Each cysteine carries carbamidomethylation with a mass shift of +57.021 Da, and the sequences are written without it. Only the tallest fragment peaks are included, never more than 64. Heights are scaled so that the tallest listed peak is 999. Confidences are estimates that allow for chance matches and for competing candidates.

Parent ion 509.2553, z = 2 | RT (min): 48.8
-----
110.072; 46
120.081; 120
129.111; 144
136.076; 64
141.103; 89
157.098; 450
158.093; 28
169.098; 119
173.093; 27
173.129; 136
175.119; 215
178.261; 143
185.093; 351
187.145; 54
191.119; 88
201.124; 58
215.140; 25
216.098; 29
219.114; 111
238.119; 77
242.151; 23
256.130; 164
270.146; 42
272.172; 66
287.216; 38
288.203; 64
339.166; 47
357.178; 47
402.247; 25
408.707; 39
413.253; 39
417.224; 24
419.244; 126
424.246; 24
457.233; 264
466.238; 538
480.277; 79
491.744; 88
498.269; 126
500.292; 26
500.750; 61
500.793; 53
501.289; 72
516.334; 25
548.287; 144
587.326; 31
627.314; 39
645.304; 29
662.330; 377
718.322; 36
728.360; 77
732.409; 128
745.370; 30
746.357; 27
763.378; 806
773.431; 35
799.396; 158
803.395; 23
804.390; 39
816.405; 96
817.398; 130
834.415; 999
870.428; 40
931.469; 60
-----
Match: FAATEPEPR
How sure: 0.90
Mods: none
Elemental formula: C45H68N12O15
Monoisotopic mass: 1016.4927 Da
Mass error: +3.3 ppm
Intensity explained: 14%
Bond coverage: 7 of 8
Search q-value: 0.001
Protein match: 3-mercaptopyruvate sulfurtransferase (sseA, Q2K9B8)
Protein positions: 182-190
Protein's organism: Rhizobium etli
Measured neutral mass: 1016.496 Da
Peak annotations:
175.119: y1
799.396: y7
498.269: y4
120.081: immonium F
219.114: b2
191.119: a2
728.360: y6
272.172: y2
870.428: y8
627.314: y5
158.093: y1-NH3
Probable co-eluting peptide: SPATNEMLR, 2+, precursor 509.75. Ions: b2 185.093, b3 256.130, y2 288.203, b4 357.178, y3 419.244, y4 548.287, y5 662.330, y6 763.378, y7 834.415, y8 931.469

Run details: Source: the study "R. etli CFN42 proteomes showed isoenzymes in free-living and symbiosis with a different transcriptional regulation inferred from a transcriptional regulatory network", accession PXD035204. Derived from Rhizobium etli CFN 42. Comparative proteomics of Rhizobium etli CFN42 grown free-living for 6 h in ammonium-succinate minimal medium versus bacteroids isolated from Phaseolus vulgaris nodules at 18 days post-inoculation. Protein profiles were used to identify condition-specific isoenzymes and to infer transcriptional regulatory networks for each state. Experimental condition: strain: CFN42; material: free-living cells; setting: free-living culture; time: 6 h growth; medium: minimal medium with ammonium chloride and succinate. Protease for the digest: trypsin. The mass spectrometer used was LTQ, with HCD as the fragmentation method.